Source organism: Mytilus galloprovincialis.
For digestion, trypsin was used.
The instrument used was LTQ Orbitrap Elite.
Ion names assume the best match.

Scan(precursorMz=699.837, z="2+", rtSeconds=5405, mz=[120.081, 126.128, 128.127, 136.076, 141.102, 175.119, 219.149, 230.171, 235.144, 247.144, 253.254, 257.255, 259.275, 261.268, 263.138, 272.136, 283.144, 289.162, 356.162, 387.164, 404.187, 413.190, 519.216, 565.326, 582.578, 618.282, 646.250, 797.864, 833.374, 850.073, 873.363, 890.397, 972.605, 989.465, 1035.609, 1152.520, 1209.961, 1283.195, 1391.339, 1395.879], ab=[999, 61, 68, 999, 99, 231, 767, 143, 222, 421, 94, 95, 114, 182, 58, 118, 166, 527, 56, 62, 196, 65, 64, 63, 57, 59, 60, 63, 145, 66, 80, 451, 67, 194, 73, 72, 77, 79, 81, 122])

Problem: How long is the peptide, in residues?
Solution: 12 residues long.

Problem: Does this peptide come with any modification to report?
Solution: No reportable modification.

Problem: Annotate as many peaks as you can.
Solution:
175.119	y1 +R
289.162	y2 +N
404.187	y3 +D
519.216	y4 +D
833.374	y7 +SNL
890.397	y8 +G
989.465	y9 +V
1152.520	y10 +Y
247.144	b2 +VF
272.136	y2-NH3
387.164	y3-NH3
873.363	y8-NH3
219.149	a2
235.144	int YV-CO
263.138	int YV
120.081	imm(F)
136.076	imm(Y)

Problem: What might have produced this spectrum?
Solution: VFYVGSNLDDNR
Confidence: firm